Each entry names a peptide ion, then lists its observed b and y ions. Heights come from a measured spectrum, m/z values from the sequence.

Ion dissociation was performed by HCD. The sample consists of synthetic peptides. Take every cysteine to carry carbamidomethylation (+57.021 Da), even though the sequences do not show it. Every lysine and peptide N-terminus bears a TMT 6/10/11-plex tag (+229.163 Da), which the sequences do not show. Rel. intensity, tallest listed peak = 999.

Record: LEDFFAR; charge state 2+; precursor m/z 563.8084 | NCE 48
{175.119, 500}(y1)  {246.156, 70}(y2)  {343.254, 150}(b1)  {393.224, 50}(y3)  {472.297, 160}(b2)  {540.293, 390}(y4)  {587.324, 999}(b3)  {655.320, 50}(y5)  {734.392, 160}(b4)  {784.362, 30}(y6)
{881.461, 20}(b5)

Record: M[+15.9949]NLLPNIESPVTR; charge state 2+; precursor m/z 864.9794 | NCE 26
{175.119, 140}(y1)  {276.167, 20}(y2)  {377.206, 130}(b1)  {472.288, 90}(y4)  {491.249, 70}(b2)  {559.320, 490}(y5)  {604.333, 220}(b3)  {688.362, 60}(y6)  {717.417, 699}(b4)  {801.446, 30}(y7)
{814.469, 10}(b5)  {915.489, 30}(y8)  {928.512, 40}(b6)  {1012.542, 999}(y9)  {1041.596, 50}(b7)  {1125.626, 240}(y10)  {1170.639, 210}(b8)  {1238.710, 70}(y11)  {1257.671, 70}(b9)  {1352.753, 160}(y12)
{1453.792, 20}(b11)  {1554.840, 20}(b12)

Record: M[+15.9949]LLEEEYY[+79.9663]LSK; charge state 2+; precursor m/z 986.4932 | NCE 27
{376.276, 999}(y1)  {377.206, 929}(b1)  {463.308, 839}(y2)  {490.290, 589}(b2)  {576.392, 450}(y3)  {603.374, 919}(b3)  {732.416, 739}(b4)  {819.422, 420}(y4)  {861.459, 579}(b5)  {982.485, 969}(y5)
{990.502, 629}(b6)  {1111.527, 180}(y6)  {1153.565, 240}(b7)  {1240.570, 559}(y7)  {1369.613, 380}(y8)  {1396.594, 150}(b8)  {1482.697, 460}(y9)  {1509.679, 270}(b9)  {1595.781, 440}(y10)

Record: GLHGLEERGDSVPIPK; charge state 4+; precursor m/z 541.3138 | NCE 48
{237.168, 130}(y2^2+)  {269.171, 130}(b3^2+)  {287.192, 130}(b1)  {297.682, 130}(b4^2+)  {354.224, 30}(b5^2+)  {376.276, 420}(y1)  {400.276, 250}(b2)  {418.745, 50}(b6^2+)  {431.896, 70}(b10^3+)  {460.907, 20}(b11^3+)
{473.328, 999}(y2)  {483.266, 20}(b7^2+)  {537.335, 70}(b3)  {561.317, 40}(b8^2+)  {586.413, 10}(y3)  {589.828, 20}(b9^2+)  {594.356, 50}(b4)  {647.341, 529}(b10^2+)  {690.857, 200}(b11^2+)  {707.440, 30}(b5)
{740.391, 20}(b12^2+)  {836.483, 40}(b6)  {965.525, 10}(b7)

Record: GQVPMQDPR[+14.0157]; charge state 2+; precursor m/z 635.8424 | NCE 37
{189.135, 120}(y1)  {286.187, 999}(y2)  {287.192, 120}(b1)  {415.250, 180}(b2)  {514.319, 230}(b3)  {742.412, 20}(b5)  {757.366, 20}(y6)  {870.471, 20}(b6)  {985.497, 210}(b7)

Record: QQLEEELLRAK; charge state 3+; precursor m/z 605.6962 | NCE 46
{302.211, 30}(y3^2+)  {358.229, 699}(b1)  {358.753, 50}(y4^2+)  {376.276, 509}(y1)  {415.295, 160}(y5^2+)  {447.313, 759}(y2)  {479.816, 110}(y6^2+)  {486.287, 999}(b2)  {544.337, 110}(y7^2+)  {599.371, 509}(b3)
{603.414, 50}(y3)  {608.859, 40}(y8^2+)  {665.401, 40}(y9^2+)  {684.888, 30}(b9^2+)  {716.498, 50}(y4)  {720.406, 50}(b10^2+)  {728.414, 609}(b4)  {729.430, 290}(y10^2+)  {857.457, 549}(b5)  {986.499, 480}(b6)
{1087.667, 70}(y7)  {1099.583, 100}(b7)  {1212.667, 40}(b8)  {1216.710, 140}(y8)  {1329.794, 100}(y9)  {1457.853, 50}(y10)

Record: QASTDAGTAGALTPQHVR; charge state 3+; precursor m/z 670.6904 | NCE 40
{175.119, 999}(y1)  {274.187, 140}(y2)  {318.682, 200}(y5^2+)  {358.229, 320}(b1)  {411.246, 130}(y3)  {429.266, 240}(b2)  {516.298, 260}(b3)  {539.305, 130}(y4)  {617.346, 130}(b4)  {636.358, 699}(y5)
{732.373, 979}(b5)  {737.405, 350}(y6)  {803.410, 380}(b6)  {850.489, 380}(y7)  {860.431, 490}(b7)  {921.526, 130}(y8)  {961.479, 210}(b8)  {978.548, 470}(y9)  {1049.585, 220}(y10)  {1089.537, 80}(b10)
{1160.574, 70}(b11)

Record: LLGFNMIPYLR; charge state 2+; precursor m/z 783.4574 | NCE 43
{175.119, 729}(y1)  {288.203, 100}(y2)  {343.254, 829}(b1)  {451.266, 40}(y3)  {456.338, 330}(b2)  {513.360, 340}(b3)  {548.319, 509}(y4)  {660.428, 340}(b4)  {661.403, 120}(y5)  {774.471, 999}(b5)
{792.444, 80}(y6)  {905.512, 440}(b6)  {1018.596, 130}(b7)  {1053.555, 40}(y8)  {1110.576, 170}(y9)  {1223.661, 190}(y10)

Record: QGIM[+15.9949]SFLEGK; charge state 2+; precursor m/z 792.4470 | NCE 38
{358.229, 789}(b1)  {376.276, 270}(y1)  {415.250, 679}(b2)  {433.297, 999}(y2)  {528.334, 609}(b3)  {562.340, 410}(y3)  {675.424, 310}(y4)  {762.402, 60}(b5)  {822.492, 260}(y5)  {909.524, 280}(y6)
{1022.554, 40}(b7)  {1056.560, 30}(y7)  {1151.597, 40}(b8)  {1226.665, 30}(y9)

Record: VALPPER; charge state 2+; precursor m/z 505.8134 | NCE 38
{175.119, 679}(y1)  {329.239, 220}(b1)  {400.276, 490}(b2)  {401.214, 30}(y3)  {498.267, 290}(y4)  {513.360, 999}(b3)  {610.413, 20}(b4)  {611.351, 60}(y5)  {682.388, 230}(y6)  {836.508, 80}(b6)